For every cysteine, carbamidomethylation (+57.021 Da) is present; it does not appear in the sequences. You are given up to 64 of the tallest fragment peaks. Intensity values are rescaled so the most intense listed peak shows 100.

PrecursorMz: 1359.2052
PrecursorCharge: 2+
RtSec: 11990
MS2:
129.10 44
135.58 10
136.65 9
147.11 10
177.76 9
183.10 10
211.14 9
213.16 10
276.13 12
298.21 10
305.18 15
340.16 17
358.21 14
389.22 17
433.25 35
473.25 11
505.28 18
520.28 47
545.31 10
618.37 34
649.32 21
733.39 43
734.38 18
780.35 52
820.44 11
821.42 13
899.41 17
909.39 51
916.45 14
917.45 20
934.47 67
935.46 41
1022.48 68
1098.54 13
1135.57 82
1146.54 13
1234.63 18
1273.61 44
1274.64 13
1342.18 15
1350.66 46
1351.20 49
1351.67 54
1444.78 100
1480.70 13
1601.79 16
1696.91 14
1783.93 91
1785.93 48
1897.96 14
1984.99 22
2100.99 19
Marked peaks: y1 +K at 147.11, y3 +SA at 305.18, y5 +GA at 433.25, y6 +S at 520.28, y7 +E at 649.32, y8 +M at 780.35, y9 +E at 909.39, y10 +L at 1022.48, y11 +I at 1135.57, y12 +V at 1234.63, y14 +PL at 1444.78, y17 +PNQ at 1783.93, y18 +N at 1897.96, y19 +S at 1984.99, b3 +TKQ at 358.21, b4 +F at 505.28, b5 +I at 618.37, b6 +D at 733.39, b8 +SN at 934.47, b11 +PNQ at 1273.61, y1-H2O at 129.10, y21-NH3²⁺ at 1098.54, b8-H2O at 916.45, b8-NH3 at 917.45, precursor-NH3²⁺ at 1350.66, internal-PL at 211.14, internal-LV at 213.16, internal-QF at 276.13, internal-PNQ at 340.16, internal-QFI at 389.22
Likeliest peptide: TKQFIDSNPNQPLVILEMESGASAK - secure
Formula: C118H193N31O40S | Matched intensity: 71% | Bonds covered: 17 of 24 | Source protein: Alanine--tRNA ligase, cytoplasmic (AARS1, P49588) | Position in protein: 845-869 | Residues whose order the peaks leave open: T1-Q3, P9-Q11, P12-L13, G21-A22, S23-A24

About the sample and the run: The sample under study is from Homo sapiens. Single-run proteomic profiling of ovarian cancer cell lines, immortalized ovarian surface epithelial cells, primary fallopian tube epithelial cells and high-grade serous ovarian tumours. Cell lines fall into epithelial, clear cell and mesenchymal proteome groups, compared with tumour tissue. Recorded for this sample: material: cell line; strain: IOSE397. The protease here was trypsin. How were the ions fragmented? By HCD.